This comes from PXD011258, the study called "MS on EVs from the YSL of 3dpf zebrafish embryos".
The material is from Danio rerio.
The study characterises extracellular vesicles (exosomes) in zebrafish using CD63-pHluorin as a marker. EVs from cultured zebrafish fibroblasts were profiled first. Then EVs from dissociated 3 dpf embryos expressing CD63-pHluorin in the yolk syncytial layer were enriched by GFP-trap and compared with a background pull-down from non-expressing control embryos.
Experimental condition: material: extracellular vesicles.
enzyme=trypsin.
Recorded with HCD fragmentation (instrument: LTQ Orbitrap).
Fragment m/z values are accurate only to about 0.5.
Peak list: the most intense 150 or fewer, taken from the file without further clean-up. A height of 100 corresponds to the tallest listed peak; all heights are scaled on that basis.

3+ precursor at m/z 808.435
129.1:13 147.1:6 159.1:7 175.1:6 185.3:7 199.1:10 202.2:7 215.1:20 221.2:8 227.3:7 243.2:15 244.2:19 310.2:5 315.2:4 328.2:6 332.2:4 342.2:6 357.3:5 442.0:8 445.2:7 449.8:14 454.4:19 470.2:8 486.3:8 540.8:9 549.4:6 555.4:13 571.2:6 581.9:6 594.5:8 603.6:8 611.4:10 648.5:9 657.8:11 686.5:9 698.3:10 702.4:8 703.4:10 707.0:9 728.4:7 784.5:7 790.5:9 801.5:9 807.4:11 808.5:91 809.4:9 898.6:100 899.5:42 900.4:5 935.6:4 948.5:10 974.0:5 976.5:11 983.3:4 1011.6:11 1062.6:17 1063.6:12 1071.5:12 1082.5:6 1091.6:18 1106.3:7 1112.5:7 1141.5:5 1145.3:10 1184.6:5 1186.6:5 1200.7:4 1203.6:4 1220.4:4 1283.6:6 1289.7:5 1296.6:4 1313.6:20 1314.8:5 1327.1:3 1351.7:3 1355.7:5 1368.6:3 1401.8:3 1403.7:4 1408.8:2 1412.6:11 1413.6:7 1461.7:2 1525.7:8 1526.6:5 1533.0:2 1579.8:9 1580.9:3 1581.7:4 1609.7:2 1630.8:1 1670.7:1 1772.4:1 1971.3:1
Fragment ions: y(1)-H2O at 129.1 | y(1) at 147.1 | imm W at 159.1 | a(2) at 215.1 | b(2) at 243.2 | y(2) at 244.2 | y(3) at 357.3 | y(8)^2+ at 449.8 | y(4) at 454.4 | y(5) at 555.4 | b(11)-H2O^2+ at 648.5 | y(6) at 702.4 | b(12)^2+ at 707.0 | y(7)-NH3 at 784.5 | y(14)^2+ at 790.5 | y(7) at 801.5 | y(8) at 898.6 | y(8) isotope at 899.5 | b(17)-H2O^2+ at 976.5 | y(9) at 1011.6 | y(18)^2+ at 1062.6 | y(19)^2+ at 1091.6 | b(11)-NH3 at 1296.6 | b(11) at 1313.6 | b(11) isotope at 1314.8 | b(12) at 1412.6 | b(12) isotope at 1413.6 | b(13) at 1525.7 | b(13) isotope at 1526.6 | y(14) at 1579.8 | y(14) isotope at 1580.9
Hits: {"IEGETWKPEDQVLPVFTPLPK": "99%"}
Modifications: none; Molecular formula: C114H175N25O33; Calculated mass: 2422.2784 Da; Intensity explained: 49%; Residues whose order the peaks leave open: I1-E2, E4-K7, P8-Q11